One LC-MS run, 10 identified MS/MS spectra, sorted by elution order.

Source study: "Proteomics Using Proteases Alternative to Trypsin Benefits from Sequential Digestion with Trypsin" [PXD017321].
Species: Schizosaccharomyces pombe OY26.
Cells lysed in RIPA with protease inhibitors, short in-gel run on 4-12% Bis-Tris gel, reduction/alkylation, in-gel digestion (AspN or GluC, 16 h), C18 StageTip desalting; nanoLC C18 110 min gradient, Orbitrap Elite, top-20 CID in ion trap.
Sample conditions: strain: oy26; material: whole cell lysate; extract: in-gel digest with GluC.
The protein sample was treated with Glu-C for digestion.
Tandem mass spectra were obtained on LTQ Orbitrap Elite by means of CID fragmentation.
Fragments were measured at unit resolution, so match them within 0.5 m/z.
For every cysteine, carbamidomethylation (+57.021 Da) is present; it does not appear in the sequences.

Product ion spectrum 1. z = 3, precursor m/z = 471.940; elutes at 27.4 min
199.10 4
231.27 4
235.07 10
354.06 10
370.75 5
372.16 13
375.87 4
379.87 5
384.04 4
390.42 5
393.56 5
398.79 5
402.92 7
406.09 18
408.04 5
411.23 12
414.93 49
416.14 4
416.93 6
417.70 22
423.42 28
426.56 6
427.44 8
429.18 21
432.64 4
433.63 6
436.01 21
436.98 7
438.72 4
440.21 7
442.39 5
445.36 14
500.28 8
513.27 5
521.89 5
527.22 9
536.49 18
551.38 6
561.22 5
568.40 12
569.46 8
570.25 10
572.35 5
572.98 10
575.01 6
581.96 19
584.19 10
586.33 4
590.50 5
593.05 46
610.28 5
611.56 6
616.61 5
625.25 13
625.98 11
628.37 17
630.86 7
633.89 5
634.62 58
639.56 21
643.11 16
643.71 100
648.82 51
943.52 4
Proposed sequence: KTIKDTVKKHSE
Confidence in the match: confident
Modified residues: none; Matched intensity: 37%
Peak assignments:
199.10 4 none
231.27 4 none
235.07 10 y(2)
354.06 10 y(3)-H2O
370.75 5 none
372.16 13 y(3)
375.87 4 none
379.87 5 none
384.04 4 none
390.42 5 none
393.56 5 none
398.79 5 none
402.92 7 none
406.09 18 none
408.04 5 none
411.23 12 none
414.93 49 y(7)^2
416.14 4 none
416.93 6 none
417.70 22 none
423.42 28 none
426.56 6 none
427.44 8 none
429.18 21 none
432.64 4 none
433.63 6 none
436.01 21 none
436.98 7 none
438.72 4 none
440.21 7 none
442.39 5 none
445.36 14 none
500.28 8 y(4)
513.27 5 none
521.89 5 b(9)^2
527.22 9 none
536.49 18 y(9)^2
551.38 6 none
561.22 5 none
568.40 12 b(5)-H2O
569.46 8 none
570.25 10 none
572.35 5 none
572.98 10 none
575.01 6 none
581.96 19 none
584.19 10 none
586.33 4 b(5)
590.50 5 b(10)^2
593.05 46 y(10)^2
610.28 5 y(5)-H2O
611.56 6 none
616.61 5 none
625.25 13 none
625.98 11 none
628.37 17 y(5)
630.86 7 none
633.89 5 b(11)^2
634.62 58 none
639.56 21 none
643.11 16 none
643.71 100 y(11)^2
648.82 51 none
943.52 4 y(8)

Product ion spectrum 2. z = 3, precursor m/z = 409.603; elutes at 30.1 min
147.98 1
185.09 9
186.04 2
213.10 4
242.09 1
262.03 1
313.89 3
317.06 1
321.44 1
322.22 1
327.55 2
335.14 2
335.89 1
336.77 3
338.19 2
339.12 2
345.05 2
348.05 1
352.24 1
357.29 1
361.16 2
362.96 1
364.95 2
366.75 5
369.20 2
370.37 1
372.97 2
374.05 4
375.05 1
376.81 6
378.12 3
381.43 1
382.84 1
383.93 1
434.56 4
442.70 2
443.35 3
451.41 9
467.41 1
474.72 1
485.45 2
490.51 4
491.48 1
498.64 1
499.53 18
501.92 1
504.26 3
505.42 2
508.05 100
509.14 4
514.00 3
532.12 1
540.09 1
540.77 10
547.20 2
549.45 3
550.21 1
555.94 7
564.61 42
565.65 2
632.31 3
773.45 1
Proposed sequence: VLLKKRKVNE
Confidence in the match: confident
Modified residues: none; Matched intensity: 56%
Peak assignments:
147.98 1 none
185.09 9 a(2)
186.04 2 none
213.10 4 b(2)
242.09 1 none
262.03 1 none
313.89 3 none
317.06 1 none
321.44 1 none
322.22 1 none
327.55 2 none
335.14 2 none
335.89 1 none
336.77 3 none
338.19 2 none
339.12 2 none
345.05 2 none
348.05 1 none
352.24 1 none
357.29 1 none
361.16 2 none
362.96 1 none
364.95 2 none
366.75 5 none
369.20 2 none
370.37 1 none
372.97 2 none
374.05 4 none
375.05 1 none
376.81 6 none
378.12 3 none
381.43 1 none
382.84 1 none
383.93 1 none
434.56 4 none
442.70 2 none
443.35 3 none
451.41 9 y(7)^2
467.41 1 none
474.72 1 none
485.45 2 none
490.51 4 none
491.48 1 none
498.64 1 none
499.53 18 none
501.92 1 none
504.26 3 none
505.42 2 none
508.05 100 y(8)^2
509.14 4 none
514.00 3 none
532.12 1 none
540.09 1 none
540.77 10 b(9)^2
547.20 2 none
549.45 3 none
550.21 1 none
555.94 7 none
564.61 42 y(9)^2
565.65 2 none
632.31 3 none
773.45 1 none

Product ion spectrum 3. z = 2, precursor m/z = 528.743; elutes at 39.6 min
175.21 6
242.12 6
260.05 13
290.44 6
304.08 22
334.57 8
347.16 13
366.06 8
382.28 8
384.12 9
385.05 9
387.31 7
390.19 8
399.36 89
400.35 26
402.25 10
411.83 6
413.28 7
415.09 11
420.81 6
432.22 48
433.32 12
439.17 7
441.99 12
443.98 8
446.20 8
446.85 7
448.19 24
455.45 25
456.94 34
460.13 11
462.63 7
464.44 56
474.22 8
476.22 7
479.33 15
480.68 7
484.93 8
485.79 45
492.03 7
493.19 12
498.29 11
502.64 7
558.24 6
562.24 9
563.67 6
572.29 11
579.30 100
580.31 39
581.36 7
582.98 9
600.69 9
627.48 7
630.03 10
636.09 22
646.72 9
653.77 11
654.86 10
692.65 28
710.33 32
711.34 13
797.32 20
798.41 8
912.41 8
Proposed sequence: SGDSMFKRE
Confidence in the match: confident
Modified residues: none; Matched intensity: 46%
Peak assignments:
175.21 6 none
242.12 6 b(3)-H2O
260.05 13 b(3)
290.44 6 none
304.08 22 y(2)
334.57 8 none
347.16 13 b(4)
366.06 8 none
382.28 8 none
384.12 9 none
385.05 9 none
387.31 7 none
390.19 8 none
399.36 89 y(6)^2
400.35 26 none
402.25 10 none
411.83 6 none
413.28 7 none
415.09 11 none
420.81 6 none
432.22 48 y(3)
433.32 12 y(3) M+1
439.17 7 none
441.99 12 none
443.98 8 none
446.20 8 none
446.85 7 none
448.19 24 none
455.45 25 none
456.94 34 y(7)^2
460.13 11 b(5)-H2O
462.63 7 none
464.44 56 none
474.22 8 none
476.22 7 y(8)-H2O^2
479.33 15 none
480.68 7 none
484.93 8 none
485.79 45 none
492.03 7 none
493.19 12 none
498.29 11 none
502.64 7 none
558.24 6 none
562.24 9 y(4)-NH3
563.67 6 none
572.29 11 none
579.30 100 y(4)
580.31 39 y(4) M+1
581.36 7 none
582.98 9 none
600.69 9 none
627.48 7 none
630.03 10 none
636.09 22 none
646.72 9 none
653.77 11 none
654.86 10 none
692.65 28 none
710.33 32 y(5)
711.34 13 y(5) M+1
797.32 20 y(6)
798.41 8 y(6) M+1
912.41 8 y(7)

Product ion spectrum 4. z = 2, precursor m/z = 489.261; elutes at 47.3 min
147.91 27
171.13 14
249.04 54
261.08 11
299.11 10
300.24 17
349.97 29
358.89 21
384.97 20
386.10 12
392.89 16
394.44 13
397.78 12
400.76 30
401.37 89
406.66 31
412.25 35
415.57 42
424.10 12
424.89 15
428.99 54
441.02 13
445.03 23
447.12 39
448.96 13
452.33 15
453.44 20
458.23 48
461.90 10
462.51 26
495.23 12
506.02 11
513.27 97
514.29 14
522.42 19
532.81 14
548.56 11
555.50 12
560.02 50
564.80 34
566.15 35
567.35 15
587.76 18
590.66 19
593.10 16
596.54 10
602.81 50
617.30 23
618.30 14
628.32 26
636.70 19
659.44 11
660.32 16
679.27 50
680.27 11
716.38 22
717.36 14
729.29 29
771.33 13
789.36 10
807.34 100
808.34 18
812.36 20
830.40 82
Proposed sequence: AVKLTDTTE
Confidence in the match: confident
Modified residues: none; Matched intensity: 41%
Peak assignments:
147.91 27 y(1)
171.13 14 b(2)
249.04 54 y(2)
261.08 11 none
299.11 10 b(3)
300.24 17 none
349.97 29 y(3)
358.89 21 none
384.97 20 none
386.10 12 none
392.89 16 none
394.44 13 none
397.78 12 none
400.76 30 none
401.37 89 none
406.66 31 none
412.25 35 b(4)
415.57 42 none
424.10 12 none
424.89 15 none
428.99 54 none
441.02 13 none
445.03 23 none
447.12 39 none
448.96 13 none
452.33 15 none
453.44 20 none
458.23 48 none
461.90 10 none
462.51 26 none
495.23 12 b(5)-H2O
506.02 11 none
513.27 97 b(5)
514.29 14 b(5) M+1
522.42 19 none
532.81 14 none
548.56 11 none
555.50 12 none
560.02 50 none
564.80 34 none
566.15 35 y(5)
567.35 15 y(5) M+1
587.76 18 none
590.66 19 none
593.10 16 none
596.54 10 none
602.81 50 none
617.30 23 none
618.30 14 none
628.32 26 b(6)
636.70 19 none
659.44 11 none
660.32 16 none
679.27 50 y(6)
680.27 11 y(6) M+1
716.38 22 none
717.36 14 none
729.29 29 b(7)
771.33 13 none
789.36 10 y(7)-H2O
807.34 100 y(7)
808.34 18 y(7) M+1
812.36 20 b(8)-H2O
830.40 82 b(8)

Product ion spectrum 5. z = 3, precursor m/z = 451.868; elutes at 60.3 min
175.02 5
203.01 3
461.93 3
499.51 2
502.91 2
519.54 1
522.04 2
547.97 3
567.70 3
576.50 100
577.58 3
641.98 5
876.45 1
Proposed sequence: AMGGDTHNFFKE
Confidence in the match: fairly confident
Modified residues: none; Matched intensity: 89%
Peak assignments:
175.02 5 a(2)
203.01 3 b(2)
461.93 3 y(7)^2
499.51 2 none
502.91 2 none
519.54 1 none
522.04 2 none
547.97 3 y(9)^2
567.70 3 none
576.50 100 y(10)^2
577.58 3 none
641.98 5 y(11)^2
876.45 1 none

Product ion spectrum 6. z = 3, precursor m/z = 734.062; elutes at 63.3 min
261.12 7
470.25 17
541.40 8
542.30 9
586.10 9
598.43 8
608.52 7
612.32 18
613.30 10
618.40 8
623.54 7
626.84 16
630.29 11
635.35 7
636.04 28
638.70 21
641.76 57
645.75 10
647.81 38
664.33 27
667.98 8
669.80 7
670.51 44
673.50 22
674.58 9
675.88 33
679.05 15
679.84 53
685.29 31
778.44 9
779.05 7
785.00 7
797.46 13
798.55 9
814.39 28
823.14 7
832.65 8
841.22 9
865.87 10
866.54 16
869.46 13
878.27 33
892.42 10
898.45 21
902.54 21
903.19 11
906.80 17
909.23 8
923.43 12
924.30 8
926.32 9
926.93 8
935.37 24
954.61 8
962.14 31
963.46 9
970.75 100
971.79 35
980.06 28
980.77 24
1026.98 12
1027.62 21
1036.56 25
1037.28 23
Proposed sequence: KILDAAGQKGTGKWTAQNALE
Confidence in the match: confident
Modified residues: none; Matched intensity: 38%
Peak assignments:
261.12 7 y(2)
470.25 17 b(4)
541.40 8 b(5)
542.30 9 b(11)^2
586.10 9 none
598.43 8 none
608.52 7 none
612.32 18 b(6)
613.30 10 none
618.40 8 none
623.54 7 none
626.84 16 none
630.29 11 none
635.35 7 b(13)^2
636.04 28 none
638.70 21 y(12)^2
641.76 57 none
645.75 10 none
647.81 38 b(19)^3 or y(19)-H2O^3
664.33 27 none
667.98 8 none
669.80 7 none
670.51 44 none
673.50 22 none
674.58 9 none
675.88 33 none
679.05 15 none
679.84 53 none
685.29 31 b(20)^3
778.44 9 b(15)^2
779.05 7 none
785.00 7 none
797.46 13 b(8)
798.55 9 none
814.39 28 b(16)^2
823.14 7 none
832.65 8 none
841.22 9 none
865.87 10 y(17)^2
866.54 16 none
869.46 13 none
878.27 33 b(17)^2
892.42 10 none
898.45 21 none
902.54 21 none
903.19 11 none
906.80 17 none
909.23 8 none
923.43 12 y(18)^2
924.30 8 none
926.32 9 none
926.93 8 none
935.37 24 b(18)^2
954.61 8 none
962.14 31 none
963.46 9 none
970.75 100 b(19)^2
971.79 35 none
980.06 28 y(19)^2
980.77 24 none
1026.98 12 b(20)^2
1027.62 21 none
1036.56 25 y(20)^2
1037.28 23 none

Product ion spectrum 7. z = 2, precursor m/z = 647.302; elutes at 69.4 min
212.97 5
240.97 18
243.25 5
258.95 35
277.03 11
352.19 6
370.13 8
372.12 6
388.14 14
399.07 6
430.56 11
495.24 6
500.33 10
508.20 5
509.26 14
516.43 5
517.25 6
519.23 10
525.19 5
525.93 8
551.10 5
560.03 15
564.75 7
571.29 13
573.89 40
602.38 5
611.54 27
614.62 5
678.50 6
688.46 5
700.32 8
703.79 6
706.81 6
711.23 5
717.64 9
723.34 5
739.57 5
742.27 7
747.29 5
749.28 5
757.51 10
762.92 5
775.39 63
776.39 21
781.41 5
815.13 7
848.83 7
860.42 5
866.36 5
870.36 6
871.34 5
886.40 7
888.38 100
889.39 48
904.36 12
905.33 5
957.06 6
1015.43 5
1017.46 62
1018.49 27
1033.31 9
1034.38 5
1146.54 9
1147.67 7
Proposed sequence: IGREDGFIEEE
Confidence in the match: fairly confident
Modified residues: none; Matched intensity: 56%
Peak assignments:
212.97 5 none
240.97 18 none
243.25 5 none
258.95 35 none
277.03 11 y(2)
352.19 6 none
370.13 8 none
372.12 6 none
388.14 14 y(3)-H2O or b(7)^2
399.07 6 none
430.56 11 none
495.24 6 none
500.33 10 none
508.20 5 none
509.26 14 b(9)^2
516.43 5 none
517.25 6 none
519.23 10 y(4)
525.19 5 none
525.93 8 none
551.10 5 none
560.03 15 none
564.75 7 none
571.29 13 b(5)
573.89 40 b(10)^2
602.38 5 none
611.54 27 none
614.62 5 none
678.50 6 none
688.46 5 none
700.32 8 none
703.79 6 none
706.81 6 none
711.23 5 none
717.64 9 none
723.34 5 y(6)
739.57 5 none
742.27 7 none
747.29 5 none
749.28 5 none
757.51 10 b(7)-H2O
762.92 5 none
775.39 63 b(7)
776.39 21 b(7) M+1
781.41 5 none
815.13 7 none
848.83 7 none
860.42 5 a(8)
866.36 5 none
870.36 6 b(8)-H2O
871.34 5 none
886.40 7 none
888.38 100 b(8)
889.39 48 b(8) M+1
904.36 12 none
905.33 5 none
957.06 6 none
1015.43 5 none
1017.46 62 b(9)
1018.49 27 b(9) M+1
1033.31 9 none
1034.38 5 none
1146.54 9 b(10)
1147.67 7 b(10) M+1

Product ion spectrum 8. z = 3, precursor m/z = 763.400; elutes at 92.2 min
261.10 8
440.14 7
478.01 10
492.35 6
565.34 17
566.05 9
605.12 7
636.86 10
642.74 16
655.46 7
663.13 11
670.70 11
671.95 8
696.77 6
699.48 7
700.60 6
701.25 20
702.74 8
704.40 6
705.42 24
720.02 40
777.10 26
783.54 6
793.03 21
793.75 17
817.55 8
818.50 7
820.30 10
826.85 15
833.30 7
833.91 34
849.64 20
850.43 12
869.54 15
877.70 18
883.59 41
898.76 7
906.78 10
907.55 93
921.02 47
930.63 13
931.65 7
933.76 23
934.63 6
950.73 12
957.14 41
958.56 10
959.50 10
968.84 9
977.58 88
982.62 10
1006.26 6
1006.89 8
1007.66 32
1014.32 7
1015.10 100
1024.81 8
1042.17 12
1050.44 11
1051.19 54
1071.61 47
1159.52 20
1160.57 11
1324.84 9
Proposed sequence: GMSTVDLPKDDAKLKEWIIE
Confidence in the match: fairly confident
Modified residues: none; Matched intensity: 13%
Peak assignments:
261.10 8 y(2)
440.14 7 none
478.01 10 none
492.35 6 none
565.34 17 y(9)^2
566.05 9 none
605.12 7 y(15)^3
636.86 10 none
642.74 16 none
655.46 7 none
663.13 11 none
670.70 11 none
671.95 8 none
696.77 6 none
699.48 7 none
700.60 6 none
701.25 20 none
702.74 8 none
704.40 6 b(7)
705.42 24 none
720.02 40 none
777.10 26 none
783.54 6 none
793.03 21 y(13)^2
793.75 17 none
817.55 8 y(6)
818.50 7 none
820.30 10 none
826.85 15 none
833.30 7 none
833.91 34 none
849.64 20 y(14)^2
850.43 12 none
869.54 15 none
877.70 18 none
883.59 41 none
898.76 7 none
906.78 10 none
907.55 93 none
921.02 47 none
930.63 13 y(7)
931.65 7 y(7) M+1
933.76 23 none
934.63 6 none
950.73 12 none
957.14 41 none
958.56 10 none
959.50 10 none
968.84 9 none
977.58 88 none
982.62 10 none
1006.26 6 none
1006.89 8 y(17)^2
1007.66 32 none
1014.32 7 none
1015.10 100 none
1024.81 8 none
1042.17 12 none
1050.44 11 y(18)^2
1051.19 54 none
1071.61 47 none
1159.52 20 b(11)
1160.57 11 b(11) M+1
1324.84 9 none

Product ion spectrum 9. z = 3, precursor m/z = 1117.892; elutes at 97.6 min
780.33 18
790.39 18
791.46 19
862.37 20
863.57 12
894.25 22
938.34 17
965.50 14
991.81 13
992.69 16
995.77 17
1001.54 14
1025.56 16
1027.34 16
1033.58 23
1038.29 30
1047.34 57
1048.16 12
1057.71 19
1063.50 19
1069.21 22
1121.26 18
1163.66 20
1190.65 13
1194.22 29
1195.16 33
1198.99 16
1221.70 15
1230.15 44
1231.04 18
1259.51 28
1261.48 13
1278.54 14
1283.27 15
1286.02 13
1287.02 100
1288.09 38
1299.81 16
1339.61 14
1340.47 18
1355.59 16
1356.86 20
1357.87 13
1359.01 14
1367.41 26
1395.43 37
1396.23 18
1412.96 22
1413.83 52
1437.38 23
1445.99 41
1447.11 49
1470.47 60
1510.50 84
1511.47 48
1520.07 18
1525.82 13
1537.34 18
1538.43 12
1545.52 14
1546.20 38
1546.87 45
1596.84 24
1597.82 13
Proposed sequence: LSNVINNSLAKNSGIAGPTKIFFANCGTEANE
Confidence in the match: fairly confident
Modified residues: only the fixed ones; Matched intensity: 40%
Peak assignments:
780.33 18 y(7)
790.39 18 none
791.46 19 none
862.37 20 none
863.57 12 none
894.25 22 y(8)
938.34 17 none
965.50 14 y(9)
991.81 13 none
992.69 16 none
995.77 17 none
1001.54 14 none
1025.56 16 none
1027.34 16 none
1033.58 23 none
1038.29 30 b(21)-H2O^2
1047.34 57 b(21)^2
1048.16 12 none
1057.71 19 none
1063.50 19 none
1069.21 22 none
1121.26 18 none
1163.66 20 y(22)^2
1190.65 13 none
1194.22 29 b(23)^2
1195.16 33 none
1198.99 16 y(23)^2
1221.70 15 none
1230.15 44 b(24)^2
1231.04 18 none
1259.51 28 y(11)
1261.48 13 none
1278.54 14 none
1283.27 15 none
1286.02 13 none
1287.02 100 b(25)^2
1288.09 38 none
1299.81 16 none
1339.61 14 none
1340.47 18 none
1355.59 16 b(13) or y(12)-NH3
1356.86 20 none
1357.87 13 none
1359.01 14 none
1367.41 26 none
1395.43 37 b(27)^2
1396.23 18 none
1412.96 22 none
1413.83 52 none
1437.38 23 none
1445.99 41 b(28)^2
1447.11 49 none
1470.47 60 none
1510.50 84 b(29)^2
1511.47 48 none
1520.07 18 none
1525.82 13 b(15)
1537.34 18 none
1538.43 12 none
1545.52 14 none
1546.20 38 b(30)^2
1546.87 45 none
1596.84 24 b(16)
1597.82 13 b(16) M+1

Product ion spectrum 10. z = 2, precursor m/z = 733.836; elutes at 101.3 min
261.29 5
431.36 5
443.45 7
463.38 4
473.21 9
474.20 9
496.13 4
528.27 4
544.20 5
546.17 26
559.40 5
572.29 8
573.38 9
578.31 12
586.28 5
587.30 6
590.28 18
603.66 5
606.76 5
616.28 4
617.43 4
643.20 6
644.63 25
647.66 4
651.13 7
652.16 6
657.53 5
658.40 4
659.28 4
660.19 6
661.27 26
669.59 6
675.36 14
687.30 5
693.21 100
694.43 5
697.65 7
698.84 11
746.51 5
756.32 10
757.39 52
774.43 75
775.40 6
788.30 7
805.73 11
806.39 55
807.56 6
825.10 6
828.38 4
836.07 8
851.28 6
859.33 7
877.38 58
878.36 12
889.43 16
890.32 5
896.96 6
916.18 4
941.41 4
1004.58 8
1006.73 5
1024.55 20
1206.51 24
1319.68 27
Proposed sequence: VANSAFALDDSDLE
Confidence in the match: confident
Modified residues: none; Matched intensity: 67%
Peak assignments:
261.29 5 y(2)
431.36 5 none
443.45 7 none
463.38 4 none
473.21 9 none
474.20 9 none
496.13 4 none
528.27 4 none
544.20 5 none
546.17 26 none
559.40 5 none
572.29 8 b(6)-H2O
573.38 9 b(6)-NH3
578.31 12 y(5)
586.28 5 none
587.30 6 none
590.28 18 b(6)
603.66 5 none
606.76 5 none
616.28 4 none
617.43 4 none
643.20 6 none
644.63 25 none
647.66 4 none
651.13 7 none
652.16 6 none
657.53 5 none
658.40 4 none
659.28 4 none
660.19 6 none
661.27 26 b(7)
669.59 6 none
675.36 14 none
687.30 5 none
693.21 100 y(6)
694.43 5 none
697.65 7 none
698.84 11 none
746.51 5 a(8)
756.32 10 b(8)-H2O
757.39 52 b(8)-NH3
774.43 75 b(8)
775.40 6 b(8) M+1
788.30 7 y(7)-H2O
805.73 11 none
806.39 55 y(7)
807.56 6 y(7) M+1
825.10 6 none
828.38 4 none
836.07 8 none
851.28 6 none
859.33 7 y(8)-H2O
877.38 58 y(8)
878.36 12 y(8) M+1
889.43 16 b(9)
890.32 5 b(9) M+1
896.96 6 none
916.18 4 none
941.41 4 none
1004.58 8 b(10)
1006.73 5 none
1024.55 20 y(9)
1206.51 24 b(12)
1319.68 27 b(13)